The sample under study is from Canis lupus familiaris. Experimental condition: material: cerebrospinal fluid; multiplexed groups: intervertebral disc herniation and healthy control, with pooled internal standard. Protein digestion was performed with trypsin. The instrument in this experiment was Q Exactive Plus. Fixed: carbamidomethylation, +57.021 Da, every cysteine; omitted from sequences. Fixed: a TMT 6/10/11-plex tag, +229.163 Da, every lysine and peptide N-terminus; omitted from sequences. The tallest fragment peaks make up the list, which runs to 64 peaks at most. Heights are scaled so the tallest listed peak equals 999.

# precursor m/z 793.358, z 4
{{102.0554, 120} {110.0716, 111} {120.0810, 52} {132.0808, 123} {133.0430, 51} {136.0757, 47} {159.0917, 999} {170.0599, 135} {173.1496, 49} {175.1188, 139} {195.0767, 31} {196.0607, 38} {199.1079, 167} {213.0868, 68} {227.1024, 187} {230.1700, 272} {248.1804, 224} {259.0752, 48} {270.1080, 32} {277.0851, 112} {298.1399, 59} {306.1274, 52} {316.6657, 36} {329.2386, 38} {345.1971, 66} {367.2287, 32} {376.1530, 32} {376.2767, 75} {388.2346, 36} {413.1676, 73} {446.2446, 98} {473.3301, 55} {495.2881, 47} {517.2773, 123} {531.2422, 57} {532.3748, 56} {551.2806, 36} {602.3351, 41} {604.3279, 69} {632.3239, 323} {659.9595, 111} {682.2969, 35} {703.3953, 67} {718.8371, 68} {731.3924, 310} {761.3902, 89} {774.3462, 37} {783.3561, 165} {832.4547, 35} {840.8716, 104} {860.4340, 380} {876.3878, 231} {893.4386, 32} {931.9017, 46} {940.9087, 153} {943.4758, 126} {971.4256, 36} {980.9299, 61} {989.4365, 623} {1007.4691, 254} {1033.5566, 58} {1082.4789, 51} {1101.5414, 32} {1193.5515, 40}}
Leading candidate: DTWVEM[Oxidation]WPEADECQDEENEKR (confidence 99%)
Calculated monoisotopic mass: 3169.4010 Da
Intensity explained: 78%
Bonds covered: 16 of 20
Species: Canis lupus
Observed mass: 3169.403 Da
Residues whose order the peaks leave open: C13-D15, N18-E19
Labelled peaks: 175.1188 [y1] | 532.3748 [y2] | 388.2346 [y4++] | 1033.5566 [y6] | 517.2773 [y6++] | 718.8371 [y9++] | 783.3561 [y10++] | 840.8716 [y11++] | 876.3878 [y12++] | 940.9087 [y13++] | 989.4365 [y14++] | 659.9595 [y14+++] | 1082.4789 [y15++] | 345.1971 [b1] | 446.2446 [b2] | 632.3239 [b3] | 731.3924 [b4] | 860.4340 [b5] | 1007.4691 [b6] | 1193.5515 [b7] | 774.3462 [y10-H2O++] | 931.9017 [y13-H2O++] | 980.9299 [y14-NH3++] | 943.4758 [b6-CH4SO] | 604.3279 [a3] | 703.3953 [a4] | 199.1079 [internal-PE-CO] | 227.1024 [internal-PE] | 259.0752 [internal-EM[Oxidation]-H2O] | 277.0851 [internal-EM[Oxidation]] | 298.1399 [internal-PEA] | 376.1530 [internal-VEM[Oxidation]] | 413.1676 [internal-PEAD] | 102.0554 [imm E] | 133.0430 [imm C(cam)] | 159.0917 [imm W] | 230.1700 [tag ion]